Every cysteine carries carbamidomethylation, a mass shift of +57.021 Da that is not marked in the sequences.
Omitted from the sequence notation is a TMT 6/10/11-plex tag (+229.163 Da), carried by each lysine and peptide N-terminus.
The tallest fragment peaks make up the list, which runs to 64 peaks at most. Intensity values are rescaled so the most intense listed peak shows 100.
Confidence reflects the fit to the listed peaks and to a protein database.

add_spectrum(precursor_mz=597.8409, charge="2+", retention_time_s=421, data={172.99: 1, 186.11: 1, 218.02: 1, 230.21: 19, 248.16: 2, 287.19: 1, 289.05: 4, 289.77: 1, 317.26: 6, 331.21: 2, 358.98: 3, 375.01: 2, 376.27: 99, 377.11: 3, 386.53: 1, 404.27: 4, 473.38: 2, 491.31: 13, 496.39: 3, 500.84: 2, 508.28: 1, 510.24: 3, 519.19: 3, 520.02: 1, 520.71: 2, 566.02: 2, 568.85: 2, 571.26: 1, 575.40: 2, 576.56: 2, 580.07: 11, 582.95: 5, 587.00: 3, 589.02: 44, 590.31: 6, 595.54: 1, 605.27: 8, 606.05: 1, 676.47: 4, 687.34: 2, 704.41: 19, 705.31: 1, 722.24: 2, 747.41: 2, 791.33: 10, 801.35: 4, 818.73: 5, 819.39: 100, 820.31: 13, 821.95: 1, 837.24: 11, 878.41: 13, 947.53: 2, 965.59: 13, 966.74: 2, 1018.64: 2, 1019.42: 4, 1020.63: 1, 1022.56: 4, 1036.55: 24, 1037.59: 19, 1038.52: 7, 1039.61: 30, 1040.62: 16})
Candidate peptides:
* SSSNVDK - 99%
Formula: C44[13C]8H89N11[15N]2O18
Theoretical neutral mass: 1193.6658 Da
Precursor mass error: +1.2 ppm
Matched intensity: 59%
Bonds covered: 4 of 6
Protein match: Rho-associated protein kinase 1 (Rock1, P70335)
Location: 416-422
Protein's organism: Mus musculus
Precursor neutral mass: 1193.667 Da
Marked peaks:
b1: 317.26
y1 or a2: 376.27
b2: 404.27
y2 or b3: 491.31
parent-H2O^2+: 589.02
y3: 590.31
b4: 605.27
a5: 676.47
y4 or b5: 704.41
y5 or a6: 791.33
b6-H2O: 801.35
b6: 819.39
b6 iso1: 820.31
y6: 878.41

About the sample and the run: The study's record names Homo sapiens and Mus musculus. Sample conditions: material: sorted blood reticulocytes; method: TMT multiplexed, SPS-MS3 with FAIMS; fraction: BPRP fraction 11. For digestion, trypsin was used. Fragmentation = CID. Fragment masses are of low resolution, good to about 0.5 m/z.